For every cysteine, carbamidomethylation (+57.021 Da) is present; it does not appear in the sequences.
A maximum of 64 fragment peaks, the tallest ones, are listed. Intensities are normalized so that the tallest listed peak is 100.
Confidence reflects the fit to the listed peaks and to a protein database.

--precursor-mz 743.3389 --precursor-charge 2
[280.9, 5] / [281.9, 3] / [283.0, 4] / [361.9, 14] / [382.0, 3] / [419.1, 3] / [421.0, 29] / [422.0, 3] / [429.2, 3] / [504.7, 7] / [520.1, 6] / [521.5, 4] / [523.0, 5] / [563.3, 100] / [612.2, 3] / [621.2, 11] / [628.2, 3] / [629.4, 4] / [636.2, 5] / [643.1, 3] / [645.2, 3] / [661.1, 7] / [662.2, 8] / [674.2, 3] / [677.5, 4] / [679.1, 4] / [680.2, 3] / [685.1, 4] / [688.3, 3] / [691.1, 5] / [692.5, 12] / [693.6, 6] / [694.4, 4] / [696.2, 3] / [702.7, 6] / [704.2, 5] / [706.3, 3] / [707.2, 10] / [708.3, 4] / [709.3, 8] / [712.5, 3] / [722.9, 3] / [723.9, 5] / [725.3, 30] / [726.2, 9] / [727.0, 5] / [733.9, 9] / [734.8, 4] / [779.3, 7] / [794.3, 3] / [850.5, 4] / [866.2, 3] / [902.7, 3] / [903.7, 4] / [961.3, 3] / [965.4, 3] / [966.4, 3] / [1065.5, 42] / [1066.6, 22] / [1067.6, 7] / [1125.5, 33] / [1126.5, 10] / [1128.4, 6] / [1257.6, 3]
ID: VEEYDASATSTAGGK
Chance of being right: 99%
Close rivals: none
Mods: none
Chemical formula: C61H96N16O27
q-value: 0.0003
Measured neutral mass: 1484.663 Da
Order taken from the database: V1-E2, S10-K15
Interpreted peaks:
[280.9, 5] <none> / [281.9, 3] <none> / [283.0, 4] <none> / [361.9, 14] <none> / [382.0, 3] <none> / [419.1, 3] <none> / [421.0, 29] <none> / [422.0, 3] <none> / [429.2, 3] <none> / [504.7, 7] <none> / [520.1, 6] <y6> / [521.5, 4] <none> / [523.0, 5] <none> / [563.3, 100] <none> / [612.2, 3] <none> / [621.2, 11] <y7> / [628.2, 3] <none> / [629.4, 4] <none> / [636.2, 5] <b5> / [643.1, 3] <none> / [645.2, 3] <none> / [661.1, 7] <none> / [662.2, 8] <none> / [674.2, 3] <y8-H2O> / [677.5, 4] <none> / [679.1, 4] <none> / [680.2, 3] <none> / [685.1, 4] <none> / [688.3, 3] <none> / [691.1, 5] <none> / [692.5, 12] <y8> / [693.6, 6] <y8 M+1> / [694.4, 4] <none> / [696.2, 3] <none> / [702.7, 6] <none> / [704.2, 5] <none> / [706.3, 3] <none> / [707.2, 10] <b6> / [708.3, 4] <b6 M+1> / [709.3, 8] <none> / [712.5, 3] <none> / [722.9, 3] <none> / [723.9, 5] <none> / [725.3, 30] <none> / [726.2, 9] <none> / [727.0, 5] <none> / [733.9, 9] <precursor-H2O 2+> / [734.8, 4] <none> / [779.3, 7] <y9> / [794.3, 3] <b7> / [850.5, 4] <y10> / [866.2, 3] <none> / [902.7, 3] <none> / [903.7, 4] <none> / [961.3, 3] <none> / [965.4, 3] <y11> / [966.4, 3] <b9> / [1065.5, 42] <none> / [1066.6, 22] <none> / [1067.6, 7] <none> / [1125.5, 33] <none> / [1126.5, 10] <none> / [1128.4, 6] <y12> / [1257.6, 3] <y13>

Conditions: Proteolysis was carried out with trypsin. Tandem mass spectra were obtained by CID. Fragments were measured at unit resolution, so match them within 0.5 m/z.